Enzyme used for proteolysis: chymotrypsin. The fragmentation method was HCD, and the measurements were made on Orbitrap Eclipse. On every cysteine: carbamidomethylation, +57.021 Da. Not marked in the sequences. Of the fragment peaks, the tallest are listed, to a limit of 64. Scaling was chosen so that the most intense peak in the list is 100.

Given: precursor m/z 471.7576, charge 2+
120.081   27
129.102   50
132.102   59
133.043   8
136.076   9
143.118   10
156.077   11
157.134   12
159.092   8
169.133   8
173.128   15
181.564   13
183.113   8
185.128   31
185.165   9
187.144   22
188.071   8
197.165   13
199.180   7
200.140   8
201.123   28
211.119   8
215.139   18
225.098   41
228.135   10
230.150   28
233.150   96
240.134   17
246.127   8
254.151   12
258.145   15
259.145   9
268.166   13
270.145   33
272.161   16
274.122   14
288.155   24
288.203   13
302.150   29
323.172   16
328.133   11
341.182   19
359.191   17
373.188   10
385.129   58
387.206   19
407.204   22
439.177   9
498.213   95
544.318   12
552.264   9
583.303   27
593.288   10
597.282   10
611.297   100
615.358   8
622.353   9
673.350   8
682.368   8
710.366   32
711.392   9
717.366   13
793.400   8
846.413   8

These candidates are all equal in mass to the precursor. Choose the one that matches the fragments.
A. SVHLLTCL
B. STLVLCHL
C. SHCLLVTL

Best fit: C
b and y ions matched to peaks: 1 for A, 1 for B and 7 for C.

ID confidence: secure
What each peak is:
132.10  y1
133.04  imm. C(cam)
215.14  y2-H2O
225.10  b2
233.15  y2
385.13  b3
387.21  internal-CLL
498.21  b4
583.30  a5
593.29  b5-H2O
611.30  b5
682.37  a6
710.37  b6
793.40  b7-H2O